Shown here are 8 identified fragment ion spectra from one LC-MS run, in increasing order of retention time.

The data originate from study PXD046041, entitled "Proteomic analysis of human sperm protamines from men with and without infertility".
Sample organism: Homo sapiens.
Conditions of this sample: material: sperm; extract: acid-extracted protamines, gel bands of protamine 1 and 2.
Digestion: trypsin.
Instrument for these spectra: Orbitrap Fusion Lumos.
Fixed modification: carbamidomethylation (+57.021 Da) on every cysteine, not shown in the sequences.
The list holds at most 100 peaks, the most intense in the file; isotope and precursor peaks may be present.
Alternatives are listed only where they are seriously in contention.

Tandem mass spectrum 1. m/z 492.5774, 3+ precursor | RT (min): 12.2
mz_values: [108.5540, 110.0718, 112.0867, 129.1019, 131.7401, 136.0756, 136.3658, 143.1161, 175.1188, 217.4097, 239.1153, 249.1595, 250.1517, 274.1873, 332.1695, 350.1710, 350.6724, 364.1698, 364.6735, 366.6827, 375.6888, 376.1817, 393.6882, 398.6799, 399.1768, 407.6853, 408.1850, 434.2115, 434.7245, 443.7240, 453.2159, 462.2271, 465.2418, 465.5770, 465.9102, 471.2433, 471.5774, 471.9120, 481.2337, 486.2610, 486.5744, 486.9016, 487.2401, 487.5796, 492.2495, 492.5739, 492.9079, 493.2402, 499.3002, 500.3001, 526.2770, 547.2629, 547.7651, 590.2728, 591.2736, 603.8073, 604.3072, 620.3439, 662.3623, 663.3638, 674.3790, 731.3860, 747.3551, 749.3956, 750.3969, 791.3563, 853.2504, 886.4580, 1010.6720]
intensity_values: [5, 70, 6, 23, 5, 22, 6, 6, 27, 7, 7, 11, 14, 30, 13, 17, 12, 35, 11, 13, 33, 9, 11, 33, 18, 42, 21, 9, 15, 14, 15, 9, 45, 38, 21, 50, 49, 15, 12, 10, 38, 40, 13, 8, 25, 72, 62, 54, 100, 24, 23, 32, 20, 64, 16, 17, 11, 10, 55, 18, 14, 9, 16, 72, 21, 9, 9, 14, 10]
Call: RM(ox)ASQHSYPLNR, probability 0.90
Identified fragments:
y(1) 175.1188
y(4) 499.3002
y(4)^2 250.1517
y(5) 662.3623
y(6) 749.3956
y(7) 886.4580
b(5) 590.2728
b(6)^2 364.1698
b(7)^2 407.6853
y(6)-18 731.3860
y(7)-18^2 434.7245
b(5)-64 526.2770
b(7)-18^2 398.6799
b(7)-17^2 399.1768
p-64^3 471.2433
p-18^3 486.5744
p-17^3 486.9016
imm H 110.0718
imm R-17 112.0867
imm Y 136.0756
b(6)^2 13C 364.6735
b(7)^2 13C 408.1850
p-64^3 13C 471.5774
p-64^3 13C2 471.9120
p-17^3 13C 487.2401
y(4) 13C 500.3001
b(5) 13C 591.2736
y(5) 13C 663.3638
y(6) 13C 750.3969

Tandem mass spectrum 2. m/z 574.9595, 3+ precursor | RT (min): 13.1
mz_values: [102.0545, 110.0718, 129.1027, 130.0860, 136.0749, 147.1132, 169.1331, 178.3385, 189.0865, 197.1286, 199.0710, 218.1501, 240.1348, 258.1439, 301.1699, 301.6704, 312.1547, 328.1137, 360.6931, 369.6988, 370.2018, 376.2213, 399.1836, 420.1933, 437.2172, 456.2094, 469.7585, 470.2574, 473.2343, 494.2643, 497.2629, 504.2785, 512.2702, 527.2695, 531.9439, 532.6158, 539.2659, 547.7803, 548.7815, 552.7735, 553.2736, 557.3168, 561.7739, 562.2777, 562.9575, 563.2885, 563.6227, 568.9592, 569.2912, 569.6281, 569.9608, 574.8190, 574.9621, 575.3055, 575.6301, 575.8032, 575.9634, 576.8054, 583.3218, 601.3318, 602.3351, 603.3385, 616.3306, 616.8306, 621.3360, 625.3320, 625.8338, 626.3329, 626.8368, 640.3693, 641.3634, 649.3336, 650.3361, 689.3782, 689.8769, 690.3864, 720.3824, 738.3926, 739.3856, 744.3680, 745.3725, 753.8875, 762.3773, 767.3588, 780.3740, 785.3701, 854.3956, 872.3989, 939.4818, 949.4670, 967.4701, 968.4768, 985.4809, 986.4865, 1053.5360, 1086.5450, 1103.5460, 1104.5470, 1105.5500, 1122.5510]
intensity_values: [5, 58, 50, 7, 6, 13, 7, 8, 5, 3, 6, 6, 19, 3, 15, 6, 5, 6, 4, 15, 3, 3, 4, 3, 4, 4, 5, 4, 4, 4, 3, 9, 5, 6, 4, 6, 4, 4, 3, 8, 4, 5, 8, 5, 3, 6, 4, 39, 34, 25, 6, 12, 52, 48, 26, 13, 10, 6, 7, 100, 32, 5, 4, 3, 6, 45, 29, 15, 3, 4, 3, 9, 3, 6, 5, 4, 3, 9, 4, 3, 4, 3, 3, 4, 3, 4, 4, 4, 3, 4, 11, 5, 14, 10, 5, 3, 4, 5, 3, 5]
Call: ESEKPVDSLHPGAGTAK, probability 0.99
Identified fragments:
y(1) 147.1132
y(2) 218.1501
y(4) 376.2213
y(6) 504.2785
y(7) 601.3318
y(7)^2 301.1699
y(8) 738.3926
y(8)^2 369.6988
y(10)^2 469.7585
y(11) 1053.5360
y(11)^2 527.2695
y(13)^2 625.3320
y(14)^2 689.3782
y(16)^3 531.9439
b(7) 785.3701
b(8) 872.3989
b(9) 985.4809
b(10) 1122.5510
b(10)^2 561.7739
y(1)-18 129.1027
y(1)-17 130.0860
y(7)-18 583.3218
y(8)-18 720.3824
y(8)-18^2 360.6931
y(13)-18^2 616.3306
b(2)-18 199.0710
b(3)-18 328.1137
b(4)-18 456.2094
b(7)-18 767.3588
b(8)-18 854.3956
b(9)-18 967.4701
b(10)-18 1104.5470
b(10)-18^2 552.7735
b(15)-18^2 744.3680
b(16)-17^2 780.3740
a(1) 102.0545
a(2) 189.0865
p-18^3 568.9592
p^3 574.9621
internal PV-28 169.1331
internal PV 197.1286
internal EK-18 240.1348
internal EK 258.1439
internal PVD 312.1547
internal PVDSL 512.2702
internal PVDSLH 649.3336
imm H 110.0718
y(7)^2 13C 301.6704
y(8)^2 13C 370.2018
y(10)^2 13C 470.2574
b(10)-18^2 13C 553.2736
b(10)^2 13C 562.2777
p-18^3 13C 569.2912
p-18^3 13C2 569.6281
p-18^3 13C3 569.9608
y(7) 13C 602.3351
y(7) 13C2 603.3385
y(13)-18^2 13C 616.8306
y(13)^2 13C 625.8338
y(13)^2 13C2 626.3329
y(13)^2 13C3 626.8368
internal PVDSLH 13C 650.3361
y(14)^2 13C 689.8769
b(9)-18 13C 968.4768
b(9) 13C 986.4865
b(10)-18 13C 1105.5500

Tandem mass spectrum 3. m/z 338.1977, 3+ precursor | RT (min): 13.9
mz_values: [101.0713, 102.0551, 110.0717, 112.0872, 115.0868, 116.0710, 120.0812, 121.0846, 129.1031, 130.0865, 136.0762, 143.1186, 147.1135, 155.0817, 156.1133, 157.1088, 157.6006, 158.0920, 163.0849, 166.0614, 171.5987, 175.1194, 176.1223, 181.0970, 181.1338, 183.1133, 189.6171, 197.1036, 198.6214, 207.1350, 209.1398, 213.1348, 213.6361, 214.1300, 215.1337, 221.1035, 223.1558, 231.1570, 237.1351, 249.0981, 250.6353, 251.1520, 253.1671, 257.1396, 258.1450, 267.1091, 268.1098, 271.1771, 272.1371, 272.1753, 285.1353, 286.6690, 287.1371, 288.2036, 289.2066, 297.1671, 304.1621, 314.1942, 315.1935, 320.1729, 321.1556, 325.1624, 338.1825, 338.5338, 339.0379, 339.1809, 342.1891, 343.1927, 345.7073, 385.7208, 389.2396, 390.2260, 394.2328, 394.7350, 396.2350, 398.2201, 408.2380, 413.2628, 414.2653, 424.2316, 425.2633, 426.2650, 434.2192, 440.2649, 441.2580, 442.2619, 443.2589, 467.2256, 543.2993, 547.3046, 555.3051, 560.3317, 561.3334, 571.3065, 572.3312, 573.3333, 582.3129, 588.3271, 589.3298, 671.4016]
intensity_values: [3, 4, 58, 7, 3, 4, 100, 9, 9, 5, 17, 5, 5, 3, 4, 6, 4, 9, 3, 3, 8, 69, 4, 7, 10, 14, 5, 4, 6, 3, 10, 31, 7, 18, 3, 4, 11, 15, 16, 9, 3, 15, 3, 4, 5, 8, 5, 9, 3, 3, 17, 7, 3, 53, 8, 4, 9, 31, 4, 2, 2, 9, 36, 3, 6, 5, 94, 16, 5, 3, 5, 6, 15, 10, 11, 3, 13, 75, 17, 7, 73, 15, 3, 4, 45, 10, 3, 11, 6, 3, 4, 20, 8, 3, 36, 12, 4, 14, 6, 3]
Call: RGQVFHLR, probability 0.99
Identified fragments:
y(1) 175.1194
y(2) 288.2036
y(3) 425.2633
y(3)^2 213.1348
y(4) 572.3312
y(4)^2 286.6690
y(5) 671.4016
b(2) 214.1300
b(3) 342.1891
b(3)^2 171.5987
b(4) 441.2580
b(5) 588.3271
y(1)-18 157.1088
y(1)-17 158.0920
y(2)-17 271.1771
y(3)-17 408.2380
y(4)-17 555.3051
b(2)-17 197.1036
b(3)-17 325.1624
b(3)-17^2 163.0849
b(4)-17 424.2316
a(3) 314.1942
a(4) 413.2628
a(5) 560.3317
internal HL-28 223.1558
internal HL 251.1520
internal FH-28 257.1396
internal FH 285.1353
internal FHL 398.2201
imm Q 101.0713
imm H 110.0717
imm R-17 112.0872
imm F 120.0812
imm F 13C 121.0846
y(1) 13C 176.1223
y(3)^2 13C 213.6361
b(2) 13C 215.1337
y(2) 13C 289.2066
b(3) 13C 343.1927
a(4) 13C 414.2653
y(3) 13C 426.2650
b(4) 13C 442.2619
a(5) 13C 561.3334
y(4) 13C 573.3333
b(5) 13C 589.3298

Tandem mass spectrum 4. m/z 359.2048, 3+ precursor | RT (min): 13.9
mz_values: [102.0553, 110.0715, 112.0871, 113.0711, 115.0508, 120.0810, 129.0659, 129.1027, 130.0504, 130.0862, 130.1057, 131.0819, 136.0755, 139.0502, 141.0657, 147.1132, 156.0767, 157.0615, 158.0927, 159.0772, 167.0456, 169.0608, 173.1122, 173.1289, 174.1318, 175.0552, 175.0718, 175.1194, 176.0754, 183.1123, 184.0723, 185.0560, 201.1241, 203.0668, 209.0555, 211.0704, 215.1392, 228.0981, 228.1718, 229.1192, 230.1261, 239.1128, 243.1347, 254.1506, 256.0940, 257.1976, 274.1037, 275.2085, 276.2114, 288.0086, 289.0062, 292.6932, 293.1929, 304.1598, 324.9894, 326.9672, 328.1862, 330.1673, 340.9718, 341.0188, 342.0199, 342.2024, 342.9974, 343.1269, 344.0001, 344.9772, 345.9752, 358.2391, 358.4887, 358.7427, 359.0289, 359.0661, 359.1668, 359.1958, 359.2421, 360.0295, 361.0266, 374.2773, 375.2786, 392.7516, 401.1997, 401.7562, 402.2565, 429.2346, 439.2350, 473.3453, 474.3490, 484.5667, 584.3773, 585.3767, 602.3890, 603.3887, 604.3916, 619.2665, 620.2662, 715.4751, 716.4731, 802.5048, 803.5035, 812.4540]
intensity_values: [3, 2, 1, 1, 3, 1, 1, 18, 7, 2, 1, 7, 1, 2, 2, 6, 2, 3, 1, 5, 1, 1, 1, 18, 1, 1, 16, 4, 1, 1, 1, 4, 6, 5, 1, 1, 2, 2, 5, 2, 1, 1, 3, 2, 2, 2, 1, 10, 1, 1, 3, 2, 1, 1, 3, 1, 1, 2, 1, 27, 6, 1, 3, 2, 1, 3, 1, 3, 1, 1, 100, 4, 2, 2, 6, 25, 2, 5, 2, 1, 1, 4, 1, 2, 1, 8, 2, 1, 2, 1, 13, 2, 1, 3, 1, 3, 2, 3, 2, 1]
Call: DSASLEVVKK, probability 0.99
Identified fragments:
y(1) 147.1132
y(2) 275.2085
y(3) 374.2773
y(4) 473.3453
y(5) 602.3890
y(6) 715.4751
y(7) 802.5048
y(7)^2 401.7562
b(2) 203.0668
b(3) 274.1037
y(1)-18 129.1027
y(1)-17 130.0862
y(2)-18 257.1976
y(5)-18 584.3773
y(5)-18^2 292.6932
y(7)-18^2 392.7516
b(2)-18 185.0560
b(3)-18 256.0940
b(4)-18 343.1269
a(2) 175.0718
internal EVV 328.1862
internal SLE 330.1673
internal LEV 342.2024
internal SASL 359.1958
internal SLEV 429.2346
imm E 102.0553
y(1)-18 13C 130.1057
a(2) 13C 176.0754
y(2) 13C 276.2114
y(5)-18^2 13C 293.1929
y(3) 13C 375.2786
y(7)^2 13C 402.2565
y(4) 13C 474.3490
y(5)-18 13C 585.3767
y(5) 13C 603.3887
y(5) 13C2 604.3916
y(6) 13C 716.4731
y(7) 13C 803.5035

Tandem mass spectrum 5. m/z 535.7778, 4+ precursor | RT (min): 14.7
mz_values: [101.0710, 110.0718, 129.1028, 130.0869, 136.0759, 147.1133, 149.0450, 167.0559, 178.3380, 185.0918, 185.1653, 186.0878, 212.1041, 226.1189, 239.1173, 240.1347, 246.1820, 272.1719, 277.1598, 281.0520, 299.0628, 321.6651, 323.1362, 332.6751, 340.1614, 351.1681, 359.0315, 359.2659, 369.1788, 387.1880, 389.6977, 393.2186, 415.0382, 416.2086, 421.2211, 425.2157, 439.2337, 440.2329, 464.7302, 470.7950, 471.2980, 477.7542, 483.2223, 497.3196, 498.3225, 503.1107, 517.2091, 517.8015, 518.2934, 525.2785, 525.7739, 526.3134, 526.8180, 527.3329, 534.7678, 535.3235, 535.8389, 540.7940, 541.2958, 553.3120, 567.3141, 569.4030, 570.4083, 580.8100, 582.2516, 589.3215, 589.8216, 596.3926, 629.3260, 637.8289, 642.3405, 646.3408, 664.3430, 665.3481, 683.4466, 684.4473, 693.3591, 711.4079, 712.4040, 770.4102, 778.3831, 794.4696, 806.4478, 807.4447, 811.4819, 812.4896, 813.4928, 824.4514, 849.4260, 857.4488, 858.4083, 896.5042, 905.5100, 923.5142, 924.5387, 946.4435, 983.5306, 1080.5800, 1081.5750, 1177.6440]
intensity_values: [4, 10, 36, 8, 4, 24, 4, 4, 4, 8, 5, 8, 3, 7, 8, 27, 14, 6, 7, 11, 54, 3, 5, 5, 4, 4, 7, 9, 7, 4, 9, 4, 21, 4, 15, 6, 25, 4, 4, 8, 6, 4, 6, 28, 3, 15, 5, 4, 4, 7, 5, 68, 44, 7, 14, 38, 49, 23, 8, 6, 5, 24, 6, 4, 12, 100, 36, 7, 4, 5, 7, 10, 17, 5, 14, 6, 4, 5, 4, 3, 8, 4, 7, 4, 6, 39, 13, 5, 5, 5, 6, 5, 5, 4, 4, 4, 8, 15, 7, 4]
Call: HTLSPQNANPPSGQDVPRPK, probability 0.99
Identified fragments:
y(1) 147.1133
y(4) 497.3196
y(5) 596.3926
y(6) 711.4079
y(8) 896.5042
y(9) 983.5306
y(10) 1080.5800
y(10)^2 540.7940
y(11) 1177.6440
y(11)^2 589.3215
y(11)^3 393.2186
y(12)^2 646.3408
b(2) 239.1173
b(4) 439.2337
b(6) 664.3430
b(6)^2 332.6751
b(7) 778.3831
b(7)^2 389.6977
b(8) 849.4260
b(8)^2 425.2157
y(1)-18 129.1028
y(1)-17 130.0869
y(11)-17^2 580.8100
y(12)-17^2 637.8289
b(4)-18 421.2211
b(8)-18^2 416.2086
b(9)-17 946.4435
internal PQN 340.1614
internal PPSGQD 582.2516
imm Q 101.0710
imm H 110.0718
b(4) 13C 440.2329
y(4) 13C 498.3225
y(10)^2 13C 541.2958
y(11)^2 13C 589.8216
b(6) 13C 665.3481
y(10) 13C 1081.5750

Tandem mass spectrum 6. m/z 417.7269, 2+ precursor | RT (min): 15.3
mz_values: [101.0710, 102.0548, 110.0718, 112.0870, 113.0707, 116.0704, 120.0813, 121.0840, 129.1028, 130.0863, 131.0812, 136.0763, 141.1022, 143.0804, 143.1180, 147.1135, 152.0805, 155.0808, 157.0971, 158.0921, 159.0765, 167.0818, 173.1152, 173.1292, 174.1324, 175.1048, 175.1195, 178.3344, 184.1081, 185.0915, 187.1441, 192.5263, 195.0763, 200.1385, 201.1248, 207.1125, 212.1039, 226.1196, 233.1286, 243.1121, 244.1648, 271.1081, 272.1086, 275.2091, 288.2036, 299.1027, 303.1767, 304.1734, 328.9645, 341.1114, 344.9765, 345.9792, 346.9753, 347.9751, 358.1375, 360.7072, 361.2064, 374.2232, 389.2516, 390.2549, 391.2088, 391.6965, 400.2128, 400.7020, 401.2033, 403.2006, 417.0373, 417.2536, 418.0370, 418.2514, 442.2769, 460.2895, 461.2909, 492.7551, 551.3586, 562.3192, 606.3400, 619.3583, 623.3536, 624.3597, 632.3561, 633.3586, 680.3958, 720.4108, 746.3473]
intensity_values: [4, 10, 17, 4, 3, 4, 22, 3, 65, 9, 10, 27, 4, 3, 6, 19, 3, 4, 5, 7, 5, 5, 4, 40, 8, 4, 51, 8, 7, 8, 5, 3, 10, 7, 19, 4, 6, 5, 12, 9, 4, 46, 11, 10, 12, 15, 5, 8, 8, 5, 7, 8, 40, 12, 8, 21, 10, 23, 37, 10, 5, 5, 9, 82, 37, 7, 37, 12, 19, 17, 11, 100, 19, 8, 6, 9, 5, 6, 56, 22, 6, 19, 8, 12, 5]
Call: NPYATLR, probability 0.99
Identified fragments:
y(1) 175.1195
y(2) 288.2036
y(3) 389.2516
y(4) 460.2895
y(5) 623.3536
y(6) 720.4108
y(6)^2 360.7072
b(2) 212.1039
y(1)-17 158.0921
y(4)-18 442.2769
y(5)-18^2 303.1767
b(2)-17 195.0763
b(3)-17 358.1375
a(2) 184.1081
imm R-17 112.0870
imm Y 136.0763
y(6)^2 13C 361.2064
y(3) 13C 390.2549
y(4) 13C 461.2909
y(5) 13C 624.3597

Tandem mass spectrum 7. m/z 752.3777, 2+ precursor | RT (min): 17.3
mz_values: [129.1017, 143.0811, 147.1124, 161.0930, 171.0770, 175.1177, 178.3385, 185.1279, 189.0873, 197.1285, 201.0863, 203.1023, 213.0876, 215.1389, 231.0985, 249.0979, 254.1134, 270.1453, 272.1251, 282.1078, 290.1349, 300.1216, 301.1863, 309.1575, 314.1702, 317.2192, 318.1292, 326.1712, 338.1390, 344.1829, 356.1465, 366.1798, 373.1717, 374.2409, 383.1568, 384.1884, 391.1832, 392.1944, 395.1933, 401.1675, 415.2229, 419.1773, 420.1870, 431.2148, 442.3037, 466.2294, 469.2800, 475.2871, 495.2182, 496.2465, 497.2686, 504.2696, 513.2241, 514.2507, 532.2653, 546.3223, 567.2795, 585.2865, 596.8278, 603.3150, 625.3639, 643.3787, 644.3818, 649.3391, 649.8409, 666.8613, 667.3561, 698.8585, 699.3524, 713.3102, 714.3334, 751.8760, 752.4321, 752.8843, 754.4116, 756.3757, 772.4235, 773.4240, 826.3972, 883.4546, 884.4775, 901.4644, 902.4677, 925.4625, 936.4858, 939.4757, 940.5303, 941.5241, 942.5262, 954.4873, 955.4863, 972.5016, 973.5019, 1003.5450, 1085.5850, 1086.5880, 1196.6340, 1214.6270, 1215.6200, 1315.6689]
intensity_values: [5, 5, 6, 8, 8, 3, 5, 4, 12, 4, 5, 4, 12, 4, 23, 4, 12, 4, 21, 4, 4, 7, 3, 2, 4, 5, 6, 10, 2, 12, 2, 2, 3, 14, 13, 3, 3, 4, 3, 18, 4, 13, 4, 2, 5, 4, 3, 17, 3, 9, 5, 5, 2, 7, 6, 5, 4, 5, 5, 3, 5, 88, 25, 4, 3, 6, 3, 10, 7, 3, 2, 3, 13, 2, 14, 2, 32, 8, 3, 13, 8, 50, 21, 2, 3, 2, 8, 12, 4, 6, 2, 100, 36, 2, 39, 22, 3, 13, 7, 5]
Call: TSTELAEEPATGGIK, probability 0.99
Identified fragments:
y(1) 147.1124
y(3) 317.2192
y(4) 374.2409
y(5) 475.2871
y(6) 546.3223
y(7) 643.3787
y(8) 772.4235
y(9) 901.4644
y(10) 972.5016
y(11) 1085.5850
y(12) 1214.6270
y(13) 1315.6689
b(2) 189.0873
b(3) 290.1349
b(4) 419.1773
b(5) 532.2653
y(1)-18 129.1017
y(7)-18 625.3639
y(8)-18 754.4116
y(9)-18 883.4546
y(10)-18 954.4873
y(13)-18^2 649.3391
b(2)-18 171.0770
b(3)-18 272.1251
b(4)-18 401.1675
b(5)-18 514.2507
b(6)-18 585.2865
b(7)-18 714.3334
a(2) 161.0930
a(4) 391.1832
a(5) 504.2696
internal LA 185.1279
internal AE 201.0863
internal TE-28 203.1023
internal TE-18 213.0876
internal TE 231.0985
internal PAT 270.1453
internal STE-18 300.1216
internal ELA 314.1702
internal STE 318.1292
internal TEL-18 326.1712
internal TEL 344.1829
internal EEP 356.1465
internal PATGG 384.1884
internal STEL 431.2148
internal PATGGI 497.2686
y(7) 13C 644.3818
y(13)-18^2 13C 649.8409
y(8) 13C 773.4240
y(9) 13C 902.4677
y(10)-18 13C 955.4863
y(10) 13C 973.5019
y(11) 13C 1086.5880
y(12) 13C 1215.6200

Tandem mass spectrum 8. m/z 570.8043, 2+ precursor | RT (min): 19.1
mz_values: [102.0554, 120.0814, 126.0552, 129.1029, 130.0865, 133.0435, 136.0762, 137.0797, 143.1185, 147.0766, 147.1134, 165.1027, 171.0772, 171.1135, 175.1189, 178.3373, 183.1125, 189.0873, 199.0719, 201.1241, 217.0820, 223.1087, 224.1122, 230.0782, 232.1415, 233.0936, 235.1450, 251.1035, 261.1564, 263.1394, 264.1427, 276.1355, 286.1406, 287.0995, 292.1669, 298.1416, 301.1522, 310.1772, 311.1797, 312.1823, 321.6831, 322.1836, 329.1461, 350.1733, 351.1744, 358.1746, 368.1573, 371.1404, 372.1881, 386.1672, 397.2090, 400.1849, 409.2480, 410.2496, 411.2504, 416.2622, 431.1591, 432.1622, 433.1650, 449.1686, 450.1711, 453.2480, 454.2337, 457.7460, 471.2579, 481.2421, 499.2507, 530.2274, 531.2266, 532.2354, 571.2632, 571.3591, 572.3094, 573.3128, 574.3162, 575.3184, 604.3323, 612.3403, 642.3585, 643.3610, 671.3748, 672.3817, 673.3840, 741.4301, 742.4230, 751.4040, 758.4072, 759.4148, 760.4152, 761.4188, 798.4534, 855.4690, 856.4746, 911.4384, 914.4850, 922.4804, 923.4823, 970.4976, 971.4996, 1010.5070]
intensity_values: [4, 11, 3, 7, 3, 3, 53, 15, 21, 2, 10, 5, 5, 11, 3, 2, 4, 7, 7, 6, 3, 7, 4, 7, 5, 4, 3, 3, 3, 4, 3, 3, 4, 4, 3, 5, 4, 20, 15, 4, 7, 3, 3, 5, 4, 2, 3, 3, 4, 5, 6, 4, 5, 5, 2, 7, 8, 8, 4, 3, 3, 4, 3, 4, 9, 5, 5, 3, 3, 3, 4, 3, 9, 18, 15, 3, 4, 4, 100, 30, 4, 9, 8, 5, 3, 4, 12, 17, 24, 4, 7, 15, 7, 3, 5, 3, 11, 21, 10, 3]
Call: GLDGGVPEAIGR, probability 0.99
Identified fragments:
y(1) 175.1189
y(2) 232.1415
y(4) 416.2622
y(6) 642.3585
y(6)^2 321.6831
y(7) 741.4301
y(8) 798.4534
y(9) 855.4690
y(10) 970.4976
b(2) 171.1135
b(3) 286.1406
b(5) 400.1849
b(6) 499.2507
b(6)-18 481.2421
a(2) 143.1185
a(5) 372.1881
a(6) 471.2579
internal DGG 230.0782
internal PEA 298.1416
internal DGGV 329.1461
internal VPEA 397.2090
imm E 102.0554
y(6)^2 13C 322.1836
y(6) 13C 643.3610
y(9) 13C 856.4746
y(10) 13C 971.4996
Likely also present: ESYSVYVYK/2 at m/z 569.28, with y(1) 147.1134, b(2) 217.0820, y(2) 310.1772, y(3) 409.2480, y(4) 572.3094, y(5) 671.3748, y(6) 758.4072